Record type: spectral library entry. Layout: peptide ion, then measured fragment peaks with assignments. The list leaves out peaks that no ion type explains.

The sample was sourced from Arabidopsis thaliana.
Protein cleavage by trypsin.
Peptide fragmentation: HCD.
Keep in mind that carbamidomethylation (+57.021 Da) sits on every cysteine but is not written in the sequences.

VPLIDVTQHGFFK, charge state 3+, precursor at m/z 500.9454
{110.07, 42.29} "imm. H";
{120.08, 100.00} "imm. F";
{129.10, 62.00} "y1-H2O";
{130.09, 47.49} "y1-NH3";
{147.11, 62.45} "y1";
{169.13, 47.58} "a2";
{197.13, 34.83} "b2";
{294.18, 15.96} "y2";
{310.21, 12.19} "b3";
{342.21, 12.23} "internal-LID";
{432.72, 15.36} "y7 2+";
{439.25, 17.20} "internal-PLID";
{441.25, 13.18} "y3";
{498.27, 36.98} "y4";
{539.77, 12.99} "y9 2+";
{635.33, 38.57} "y5";
{864.44, 15.12} "y7";
{1078.53, 15.27} "y9"
Chance of being right: 0.99

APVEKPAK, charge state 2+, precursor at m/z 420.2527
{129.10, 63.23} "y1-H2O";
{130.09, 17.60} "y1-NH3";
{141.10, 48.27} "a2";
{147.11, 24.04} "y1";
{169.10, 34.84} "b2";
{169.13, 66.31} "internal-PV-CO";
{197.13, 25.63} "internal-PV";
{200.14, 3.68} "y2-H2O";
{201.12, 4.14} "y2-NH3";
{218.15, 10.97} "y2";
{226.15, 3.73} "internal-KP";
{229.12, 2.00} "internal-VE";
{240.13, 22.71} "internal-EK-H2O";
{250.16, 1.86} "b3-H2O";
{258.14, 6.63} "internal-EK";
{268.17, 1.25} "b3";
{297.19, 25.46} "y3-H2O";
{315.20, 100.00} "y3";
{326.17, 12.15} "internal-PVE";
{336.21, 1.76} "y6 2+";
{357.22, 1.69} "internal-VEK";
{375.73, 9.45} "y7-H2O 2+";
{384.73, 51.61} "y7 2+";
{397.21, 1.90} "b4";
{411.25, 1.30} "precursor-H2O 2+";
{425.29, 7.41} "y4-H2O";
{426.24, 4.21} "internal-EKPA";
{443.30, 22.01} "y4";
{525.30, 2.00} "b5";
{554.33, 21.37} "y5-H2O";
{572.34, 35.67} "y5";
{622.36, 1.90} "b6";
{653.40, 5.96} "y6-H2O";
{671.41, 48.95} "y6";
{768.46, 5.56} "y7"
Chance of being right: 0.99